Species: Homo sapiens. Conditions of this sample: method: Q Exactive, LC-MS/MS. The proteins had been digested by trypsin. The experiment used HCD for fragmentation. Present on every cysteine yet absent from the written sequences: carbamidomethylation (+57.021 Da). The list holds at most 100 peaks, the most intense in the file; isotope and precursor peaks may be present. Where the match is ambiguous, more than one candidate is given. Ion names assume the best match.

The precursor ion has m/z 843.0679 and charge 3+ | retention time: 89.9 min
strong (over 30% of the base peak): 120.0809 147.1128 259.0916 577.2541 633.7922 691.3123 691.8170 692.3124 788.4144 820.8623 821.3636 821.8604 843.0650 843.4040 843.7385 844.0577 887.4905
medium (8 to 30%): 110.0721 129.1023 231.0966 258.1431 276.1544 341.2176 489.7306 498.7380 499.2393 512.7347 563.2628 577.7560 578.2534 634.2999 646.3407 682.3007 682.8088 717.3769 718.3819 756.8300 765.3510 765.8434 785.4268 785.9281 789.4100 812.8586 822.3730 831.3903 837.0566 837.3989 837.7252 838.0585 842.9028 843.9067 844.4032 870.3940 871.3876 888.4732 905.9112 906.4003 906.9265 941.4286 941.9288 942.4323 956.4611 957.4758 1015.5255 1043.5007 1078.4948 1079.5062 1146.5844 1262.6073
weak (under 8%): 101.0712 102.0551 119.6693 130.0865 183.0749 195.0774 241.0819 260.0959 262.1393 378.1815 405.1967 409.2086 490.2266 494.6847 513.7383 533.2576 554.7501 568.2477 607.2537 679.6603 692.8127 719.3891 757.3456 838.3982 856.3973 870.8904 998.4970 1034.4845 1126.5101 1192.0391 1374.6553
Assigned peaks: 147.11 = y1 +K | 276.15 = y2 +E | 405.20 = y3 +E | 533.26 = y4 +Q | 646.34 = y5 +L | 717.38 = y6 +A | 788.41 = y7 +A | 887.49 = y8 +V | 1146.58 = y10 +MQ | 259.09 = b2 +EE | 512.73 = b8^2 | 577.25 = b9^2 +E | 633.79 = b10^2 +L | 691.31 = b11^2 +D | 756.83 = b12^2 +M | 820.86 = b13^2 +Q | 870.39 = b14^2 +V | 905.91 = b15^2 +A | 941.43 = b16^2 +A | 1126.51 = b19^2 +LQE | 129.10 = y1-H2O | 130.09 = y1-NH3 | 258.14 = y2-H2O | 1034.48 = y17-NH3^2 | 241.08 = b2-H2O | 568.25 = b9-H2O^2 | 682.30 = b11-H2O^2 | 102.06 = a1 | 231.10 = a2 | 837.06 = precursor-H2O^3 | 843.07 = precursor^3 | 101.07 = imm. Q | 110.07 = imm. H | 260.10 = b2 iso1 | 577.76 = b9^2 iso1 | 578.25 = b9^2 iso2 | 634.30 = b10^2 iso1 | 682.81 = b11-H2O^2 iso1 | 691.82 = b11^2 iso1 | 692.31 = b11^2 iso2 | 692.81 = b11^2 iso3 | 718.38 = y6 iso1 | 719.39 = y6 iso2 | 821.36 = b13^2 iso1 | 821.86 = b13^2 iso2 | 843.40 = precursor^3 iso1 | 843.74 = precursor^3 iso2 | 870.89 = b14^2 iso1 | 871.39 = b14^2 iso2
Sequence: EEIAQRCHELDMQVAALQEEK [near certain]
Theoretical neutral mass: 2526.1843 Da
Precursor mass error: -0.9 ppm
Matched intensity: 64%
Organism: Homo sapiens
Precursor neutral mass: 2526.182 Da